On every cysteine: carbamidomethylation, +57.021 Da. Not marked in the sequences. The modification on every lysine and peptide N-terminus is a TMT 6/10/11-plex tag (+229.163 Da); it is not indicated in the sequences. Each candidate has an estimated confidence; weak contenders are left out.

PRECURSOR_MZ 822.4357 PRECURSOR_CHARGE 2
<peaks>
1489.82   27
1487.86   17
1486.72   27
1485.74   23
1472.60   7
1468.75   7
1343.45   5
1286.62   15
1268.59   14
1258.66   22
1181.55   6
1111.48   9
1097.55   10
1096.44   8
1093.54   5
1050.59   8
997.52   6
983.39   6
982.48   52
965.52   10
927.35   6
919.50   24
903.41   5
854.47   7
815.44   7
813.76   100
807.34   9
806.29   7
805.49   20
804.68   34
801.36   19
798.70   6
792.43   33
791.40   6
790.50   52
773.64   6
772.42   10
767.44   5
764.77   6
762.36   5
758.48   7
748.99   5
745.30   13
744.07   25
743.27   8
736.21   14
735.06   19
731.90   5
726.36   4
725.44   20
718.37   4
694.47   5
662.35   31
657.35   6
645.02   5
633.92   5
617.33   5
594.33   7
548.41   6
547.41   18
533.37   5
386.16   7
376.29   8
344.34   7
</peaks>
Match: RFEQEMMSK
Confidence in the match: 99%
Modified residues: only the fixed ones | Theoretical neutral mass: 1642.8577 Da | Matched intensity: 48% | Backbone bonds with an ion: 8 of 8 | Neutral mass: 1642.857 Da | Order not fixed by the main ion series: none
Ion assignments:
ion	m/z
y1 +K	376.29
y3 +MS	594.33
y4 +M	725.44
y5 +E	854.47
y6 +Q	982.48
y7 +E	1111.48
y8 +F	1258.66
b1 +R	386.16
b2 +F	533.37
b3 +E	662.35
b4 +Q	790.50
b5 +E	919.50
b6 +M	1050.59
b7 +M	1181.55
b8 +S	1268.59
y6-17	965.52
y7-18	1093.54
y7-18^2	547.41
b4-18	772.42
precursor-18^2	813.76
y4 13C	726.36
b4 13C	791.40
y6 13C	983.39

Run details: Source species: Homo sapiens. Sample details: fraction: 5. Protease for the digest: trypsin. Setup: Orbitrap Fusion Lumos, CID. Fragments were measured at unit resolution, so match them within 0.5 m/z.